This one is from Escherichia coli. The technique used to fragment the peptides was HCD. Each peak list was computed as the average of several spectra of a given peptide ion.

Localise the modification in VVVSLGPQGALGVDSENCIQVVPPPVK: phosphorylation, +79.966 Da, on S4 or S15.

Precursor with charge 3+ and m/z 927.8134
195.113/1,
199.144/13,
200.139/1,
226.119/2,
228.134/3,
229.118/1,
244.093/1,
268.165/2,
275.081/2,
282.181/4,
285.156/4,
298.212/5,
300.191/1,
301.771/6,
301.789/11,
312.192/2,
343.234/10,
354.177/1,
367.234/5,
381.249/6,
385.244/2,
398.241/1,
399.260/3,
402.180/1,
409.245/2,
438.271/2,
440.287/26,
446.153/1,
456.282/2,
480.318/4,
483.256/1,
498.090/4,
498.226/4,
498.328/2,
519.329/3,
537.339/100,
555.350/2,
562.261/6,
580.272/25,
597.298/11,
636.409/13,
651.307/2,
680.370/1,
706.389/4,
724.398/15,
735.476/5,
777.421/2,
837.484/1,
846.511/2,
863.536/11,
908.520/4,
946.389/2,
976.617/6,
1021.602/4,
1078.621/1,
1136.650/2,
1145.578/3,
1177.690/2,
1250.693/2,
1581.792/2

The ion evidence from b4+ at 385.244, b10+ at 908.520 and b11+ at 1021.602 matches a modified S15 and not a modification on S4. It is on S15, making the peptide VVVSLGPQGALGVDS[Phospho]ENCIQVVPPPVK.

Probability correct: 0.99
Explained peaks: 343.234 y3+ | 440.287 y4+ | 537.339 y5+ | 636.409 y6+ | 735.476 y7+ | 863.536 y8+ | 976.617 y9+ | 199.144 b2+ | 298.212 b3+ | 385.244 b4+ | 498.328 b5+ | 555.350 b6+ | 837.484 b9+ | 908.520 b10+ | 1021.602 b11+ | 1078.621 b12+ | 1177.690 b13+ | 846.511 y8-NH3+ | 367.234 b4-H2O+ | 480.318 b5-H2O+ | 195.113 int PP | 200.139 int QV-CO | 226.119 int PQ | 228.134 int QV | 244.093 int EN | 268.165 int LGP | 282.181 int VSL-H2O | 300.191 int VSL | 354.177 int PQGA | 399.260 int VVSL